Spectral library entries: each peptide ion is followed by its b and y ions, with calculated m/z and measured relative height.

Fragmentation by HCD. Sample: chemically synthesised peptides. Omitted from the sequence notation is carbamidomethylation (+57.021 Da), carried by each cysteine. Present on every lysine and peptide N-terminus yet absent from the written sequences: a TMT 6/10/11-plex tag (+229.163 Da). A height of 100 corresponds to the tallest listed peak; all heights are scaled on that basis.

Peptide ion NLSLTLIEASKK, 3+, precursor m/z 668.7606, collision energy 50
344.213 = 100 "b1"
376.276 = 29 "y1"
410.786 = 1 "y3++"
446.305 = 3 "y4++"
457.297 = 47 "b2"
510.826 = 1 "y5++"
544.329 = 76 "b3"
657.413 = 34 "b4"
733.534 = 4 "y2"
758.461 = 37 "b5"
820.566 = 6 "y3"
871.545 = 11 "b6"
891.603 = 6 "y4"
984.629 = 4 "b7"
1020.645 = 4 "y5"
1113.672 = 2 "b8"
1133.729 = 3 "y6"
1246.813 = 1 "y7"

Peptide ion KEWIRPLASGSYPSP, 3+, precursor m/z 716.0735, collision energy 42
116.071 = 100 "y1"
203.103 = 39 "y2"
294.218 = 3 "b1++"
300.155 = 19 "y3"
358.739 = 8 "b2++"
451.779 = 9 "b3++"
463.219 = 2 "y4"
508.321 = 9 "b4++"
586.371 = 14 "b5++"
587.428 = 12 "b1"
691.440 = 8 "b7++"
716.471 = 16 "b2"
726.958 = 3 "b8++"
770.474 = 7 "b9++"
798.985 = 21 "b10++"
842.501 = 47 "b11++"
902.550 = 9 "b3"
924.033 = 7 "b12++"
972.559 = 2 "b13++"
1015.634 = 8 "b4"

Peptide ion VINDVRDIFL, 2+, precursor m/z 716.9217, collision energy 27
279.170 = 5 "y2"
329.239 = 13 "b1"
442.323 = 4 "b2"
463.785 = 6 "b6++"
521.298 = 20 "b7++"
556.366 = 2 "b3"
577.840 = 11 "b8++"
651.374 = 20 "b9++"
663.382 = 1 "y5"
671.393 = 100 "b4"
762.451 = 87 "y6"
770.461 = 3 "b5"
991.521 = 2 "y8"
1104.605 = 6 "y9"

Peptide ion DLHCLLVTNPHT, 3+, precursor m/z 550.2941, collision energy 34
257.124 = 11 "y2"
298.174 = 27 "b3++"
345.197 = 18 "b1"
354.177 = 30 "y3"
378.189 = 100 "b4++"
434.731 = 47 "b5++"
458.281 = 23 "b2"
468.220 = 3 "y4"
491.273 = 24 "b6++"
540.807 = 7 "b7++"
569.268 = 6 "y5"
591.331 = 2 "b8++"
595.340 = 21 "b3"
648.353 = 3 "b9++"
668.336 = 7 "y6"
755.371 = 2 "b4"
781.420 = 6 "y7"
868.455 = 1 "b5"
894.504 = 2 "y8"

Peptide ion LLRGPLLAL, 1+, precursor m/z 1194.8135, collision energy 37
343.254 = 100 "b1"
456.338 = 77 "b2"
612.439 = 66 "b3"
669.461 = 16 "b4"
739.482 = 13 "y7"
852.567 = 14 "y8"
992.682 = 10 "b7"
1063.719 = 17 "b8"

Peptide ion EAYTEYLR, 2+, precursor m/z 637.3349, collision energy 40
175.119 = 100 "y1"
288.203 = 8 "y2"
359.213 = 33 "b1"
430.250 = 25 "b2"
451.266 = 25 "y3"
580.309 = 3 "y4"
593.313 = 19 "b3"
681.357 = 4 "y5"
694.361 = 17 "b4"
823.404 = 39 "b5"
844.420 = 5 "y6"
915.457 = 14 "y7"
986.467 = 11 "b6"